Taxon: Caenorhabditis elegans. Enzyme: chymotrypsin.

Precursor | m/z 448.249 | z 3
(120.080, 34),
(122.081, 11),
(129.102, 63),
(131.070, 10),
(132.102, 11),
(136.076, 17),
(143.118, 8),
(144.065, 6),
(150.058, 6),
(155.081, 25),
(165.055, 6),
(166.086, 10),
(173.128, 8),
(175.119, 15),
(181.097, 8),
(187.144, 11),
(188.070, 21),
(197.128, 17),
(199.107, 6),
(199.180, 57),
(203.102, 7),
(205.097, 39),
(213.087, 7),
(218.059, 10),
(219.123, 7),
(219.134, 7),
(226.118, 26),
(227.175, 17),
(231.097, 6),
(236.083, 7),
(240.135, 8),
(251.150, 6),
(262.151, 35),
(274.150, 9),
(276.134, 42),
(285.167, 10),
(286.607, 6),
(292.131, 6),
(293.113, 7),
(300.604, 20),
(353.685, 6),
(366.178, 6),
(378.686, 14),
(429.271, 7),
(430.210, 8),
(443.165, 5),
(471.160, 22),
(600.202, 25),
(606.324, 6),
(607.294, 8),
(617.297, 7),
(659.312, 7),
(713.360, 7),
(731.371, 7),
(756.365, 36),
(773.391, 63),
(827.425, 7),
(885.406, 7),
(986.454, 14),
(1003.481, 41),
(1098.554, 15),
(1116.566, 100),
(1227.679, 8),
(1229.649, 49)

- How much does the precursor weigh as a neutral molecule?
  M = (m/z − 1.00728) × 3 = 1341.725 Da.

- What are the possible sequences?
  ILLTEPERESR [99%]

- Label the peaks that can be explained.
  {"y9": 1116.566, "y6": 773.391, "a2": 199.180, "y10": 1229.649, "y8": 1003.481, "y6-NH3": 756.365, "y2": 262.151, "b2": 227.175, "y1": 175.119, "y9-H2O": 1098.554, "y6-NH3^2": 378.686, "y8-NH3": 986.454, "y4^2": 274.150, "y5-NH3": 659.312, "int(TE-H2O)": 213.087, "y7-NH3": 885.406, "int(TE-CO)": 203.102, "int(TE)": 231.097, "y10-H2O^2": 606.324}